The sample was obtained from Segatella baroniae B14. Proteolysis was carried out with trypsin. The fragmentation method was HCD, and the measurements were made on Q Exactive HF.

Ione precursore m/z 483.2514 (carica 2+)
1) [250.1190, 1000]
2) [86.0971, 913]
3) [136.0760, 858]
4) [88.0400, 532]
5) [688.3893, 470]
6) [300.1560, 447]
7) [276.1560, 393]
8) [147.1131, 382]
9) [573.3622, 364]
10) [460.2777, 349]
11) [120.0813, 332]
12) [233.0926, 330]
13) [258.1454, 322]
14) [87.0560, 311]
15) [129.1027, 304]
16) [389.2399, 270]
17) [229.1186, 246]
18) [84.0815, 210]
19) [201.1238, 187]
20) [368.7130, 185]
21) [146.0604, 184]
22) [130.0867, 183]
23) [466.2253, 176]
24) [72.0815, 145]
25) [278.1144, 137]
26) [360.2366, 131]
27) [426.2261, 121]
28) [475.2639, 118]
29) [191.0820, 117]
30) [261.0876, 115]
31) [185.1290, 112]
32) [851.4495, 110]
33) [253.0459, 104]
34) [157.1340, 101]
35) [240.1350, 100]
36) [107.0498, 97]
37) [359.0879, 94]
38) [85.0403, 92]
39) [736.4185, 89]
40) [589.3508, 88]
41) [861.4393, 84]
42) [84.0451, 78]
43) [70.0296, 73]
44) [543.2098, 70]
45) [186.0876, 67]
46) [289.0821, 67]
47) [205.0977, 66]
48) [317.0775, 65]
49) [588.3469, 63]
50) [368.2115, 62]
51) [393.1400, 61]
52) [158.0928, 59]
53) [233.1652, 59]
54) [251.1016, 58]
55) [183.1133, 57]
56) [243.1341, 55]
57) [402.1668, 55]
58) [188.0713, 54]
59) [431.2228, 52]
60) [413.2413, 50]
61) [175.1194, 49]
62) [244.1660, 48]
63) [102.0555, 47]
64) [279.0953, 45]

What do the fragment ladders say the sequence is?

Given a precursor m/z of 483.2514 and a charge of 2+, the neutral mass equals 964.488 Da.

For the y series, read from the C-terminus and start from water plus a proton (19.018):
y1 147.1131: +128.0953 = K
y2 276.1560: +129.0429 = E
y3 389.2399: +113.0839 = L/I
y4 460.2777: +71.0378 = A
y5 573.3622: +113.0845 = L/I
y6 688.3893: +115.0271 = D
y7 851.4495: +163.0602 = Y
Gap from the last y ion to MH+: 114.05 = N

Here is the b series, read from the N-terminus and starting from a proton (1.007):
b2 278.1144: +277.1071 = a gap (could be N + Y, in either order)
b3 393.1400: +115.0256 = D

The peptide NYDLAIEK is the match, with a theoretical mass of 964.487 Da. The masses do not tell L from I, so that choice is not read from the ladders.

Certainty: confident
Fragment matches: {"84.0451": "imm(E-H2O)", "84.0815": "imm(K-NH3)", "86.0971": "imm(L/I)", "87.0560": "a1", "88.0400": "imm(D)", "102.0555": "imm(E)", "129.1027": "y1-H2O", "130.0867": "y1-NH3", "136.0760": "imm(Y)", "147.1131": "y1", "157.1340": "LA-CO internal", "185.1290": "LA internal", "201.1238": "DL-CO internal", "229.1186": "DL internal", "243.1341": "IE internal", "250.1190": "a2", "258.1454": "y2-H2O", "261.0876": "b2-NH3", "276.1560": "y2", "278.1144": "b2", "300.1560": "DLA internal", "389.2399": "y3", "393.1400": "b3", "413.2413": "DLAI internal", "426.2261": "y7^2+", "460.2777": "y4", "573.3622": "y5", "688.3893": "y6", "851.4495": "y7"}